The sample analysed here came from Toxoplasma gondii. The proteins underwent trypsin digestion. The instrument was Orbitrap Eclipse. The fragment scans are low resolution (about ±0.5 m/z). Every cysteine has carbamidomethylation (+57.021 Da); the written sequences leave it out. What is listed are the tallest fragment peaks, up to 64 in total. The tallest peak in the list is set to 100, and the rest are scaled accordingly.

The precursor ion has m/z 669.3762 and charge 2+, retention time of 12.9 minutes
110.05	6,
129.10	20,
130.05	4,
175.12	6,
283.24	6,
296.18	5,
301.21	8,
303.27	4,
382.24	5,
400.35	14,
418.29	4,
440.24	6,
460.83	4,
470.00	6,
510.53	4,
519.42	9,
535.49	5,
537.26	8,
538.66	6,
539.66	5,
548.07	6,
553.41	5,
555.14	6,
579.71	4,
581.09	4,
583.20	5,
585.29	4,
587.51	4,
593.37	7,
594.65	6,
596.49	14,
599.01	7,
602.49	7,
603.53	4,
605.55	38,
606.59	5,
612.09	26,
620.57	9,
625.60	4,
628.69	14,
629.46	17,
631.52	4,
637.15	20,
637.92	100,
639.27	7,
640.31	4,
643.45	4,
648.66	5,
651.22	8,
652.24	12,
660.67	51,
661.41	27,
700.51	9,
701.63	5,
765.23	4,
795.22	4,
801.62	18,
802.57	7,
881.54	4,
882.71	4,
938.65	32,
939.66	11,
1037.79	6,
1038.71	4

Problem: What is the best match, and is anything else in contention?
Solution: DGKVHTFIHRK
Estimated probability: 99%
Other possibilities: n/a

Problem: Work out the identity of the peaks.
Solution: 110.05 (immonium H), 129.10 (y1-H2O+), 283.24 (b3-H2O+), 301.21 (b3+), 303.27 (y2+), 382.24 (b4-H2O+), 400.35 (b4+), 440.24 (y3+), 470.00 (y7++), 519.42 (b5-H2O+ or y8++), 535.49 (y4-H2O+), 537.26 (b5+), 553.41 (y4+), 596.49 (b10++), 612.09 (y10++), 620.57 (b6-H2O+), 660.67 (precursor-H2O++), 700.51 (y5+), 701.63 (y5+ isotope), 801.62 (y6+), 802.57 (y6+ isotope), 881.54 (b8-NH3+), 938.65 (y7+), 939.66 (y7+ isotope), 1037.79 (y8+), 1038.71 (y8+ isotope)

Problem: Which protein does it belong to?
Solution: Ribosomal protein RPL24 (TGRH88_028180, A0A7J6K9H7), residues 32 to 42.

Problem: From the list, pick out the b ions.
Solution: b3, b4, b5 and b10.

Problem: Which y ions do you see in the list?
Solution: y2, y3, y4, y5, y6, y7, y8 and y10.

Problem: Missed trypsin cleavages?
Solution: The enzyme failed to cut after K3 and R10, giving a count of 2.